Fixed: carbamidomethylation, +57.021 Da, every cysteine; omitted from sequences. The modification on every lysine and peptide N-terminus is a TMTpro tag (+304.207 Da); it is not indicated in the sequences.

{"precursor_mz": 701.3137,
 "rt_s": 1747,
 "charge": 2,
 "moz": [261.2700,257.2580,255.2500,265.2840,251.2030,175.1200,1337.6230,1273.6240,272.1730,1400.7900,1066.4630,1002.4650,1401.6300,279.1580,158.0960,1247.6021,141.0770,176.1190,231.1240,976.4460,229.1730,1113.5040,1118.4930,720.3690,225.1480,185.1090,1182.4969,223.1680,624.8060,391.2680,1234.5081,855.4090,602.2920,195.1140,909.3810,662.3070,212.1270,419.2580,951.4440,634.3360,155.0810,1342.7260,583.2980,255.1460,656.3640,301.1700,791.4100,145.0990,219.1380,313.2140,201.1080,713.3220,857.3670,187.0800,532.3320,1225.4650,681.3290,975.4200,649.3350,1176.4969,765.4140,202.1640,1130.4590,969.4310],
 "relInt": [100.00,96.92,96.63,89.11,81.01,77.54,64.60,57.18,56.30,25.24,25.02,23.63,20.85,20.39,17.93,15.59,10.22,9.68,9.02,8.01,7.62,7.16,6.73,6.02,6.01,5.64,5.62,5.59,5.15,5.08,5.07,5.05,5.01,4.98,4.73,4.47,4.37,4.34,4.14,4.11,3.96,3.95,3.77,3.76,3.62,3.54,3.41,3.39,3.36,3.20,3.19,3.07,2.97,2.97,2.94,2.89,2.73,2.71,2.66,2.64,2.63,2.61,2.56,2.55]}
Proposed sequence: NM(ox)M(ox)AACDPR [fairly high]
Mods: oxidation on M2 and oxidation on M3; Molecular formula: C48[13C]7H93N15[15N]2O19S3; Calculated monoisotopic mass: 1400.6171 Da; Share of listed intensity explained: 20%; Cleavages seen: 5 of 8; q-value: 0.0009; Measured neutral mass: 1400.613 Da; Residues whose order the peaks leave open: C6-D7
Explained peaks: y(1) at 175.1200; y(2) at 272.1730; b(7)-CH4SO at 1066.4630; prec at 1401.6300; b(4)-CH4SO at 720.3690; a(1) at 391.2680; b(5) at 855.4090; b(1) at 419.2580; b(6)-CH4SO at 951.4440; y(2)-NH3 at 255.1460; b(5)-CH4SO at 791.4100; b(3) at 713.3220; b(3)-CH4SO at 649.3350; b(7) at 1130.4590

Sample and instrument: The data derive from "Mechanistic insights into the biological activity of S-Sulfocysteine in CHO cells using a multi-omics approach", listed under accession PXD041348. Organism(s): Cricetulus griseus. The sample: run type: fraction series; strain: CHO-K1 GS; material: cells; extract: tryptic peptides, high pH reversed-phase fraction; fraction: fraction 2. Protein digestion was performed with trypsin. Acquisition was done on timsTOF Pro.